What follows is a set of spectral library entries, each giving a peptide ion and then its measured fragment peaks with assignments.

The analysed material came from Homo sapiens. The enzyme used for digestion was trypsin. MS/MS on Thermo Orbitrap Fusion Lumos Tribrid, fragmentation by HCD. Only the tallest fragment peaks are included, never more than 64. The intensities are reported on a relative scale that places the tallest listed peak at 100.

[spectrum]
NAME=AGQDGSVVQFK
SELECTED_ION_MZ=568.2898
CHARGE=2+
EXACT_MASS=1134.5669
|m/z|intensidad [%]|asignación|
|:---|:---|:---|
|84.04|5||
|84.04|43|Imm-Q-NH3|
|84.08|9|Imm-K-NH3|
|86.10|100||
|101.07|54|a2|
|102.05|8||
|104.05|9||
|110.07|11||
|120.08|11|Imm-F|
|129.07|28|b2|
|129.10|15|y1-H2O|
|130.09|11|y1-NH3|
|136.08|29||
|141.07|8||
|146.09|9||
|147.11|18|y1|
|169.06|8||
|169.13|5||
|173.13|9||
|174.44|4||
|175.12|24||
|178.05|13||
|178.28|26||
|181.06|5||
|186.09|12||
|199.18|50||
|201.12|13||
|210.02|8||
|223.16|4||
|226.12|9||
|227.07|5||
|227.17|17||
|228.13|9||
|244.09|10||
|249.16|6||
|257.12|8|b3|
|258.12|5||
|260.09|6|int. DGS|
|276.17|7|y2-H2O|
|279.10|16||
|284.09|9||
|294.18|30|y2|
|301.11|4|int. GQD|
|325.11|5||
|341.15|11||
|353.11|9||
|359.16|9|int. DGSV|
|404.23|17|y3-H2O|
|405.21|24|y3-NH3|
|418.20|24||
|419.20|6||
|422.24|21|y3|
|452.18|5||
|487.21|6||
|495.26|9|y9-H2O++|
|521.31|32|y4|
|533.23|7||
|620.38|15|y5|
|662.27|19||
|762.43|5||
|764.43|22|y7|
|777.30|20||
|879.46|20|y8|
|908.34|27||
Est. probability: 99%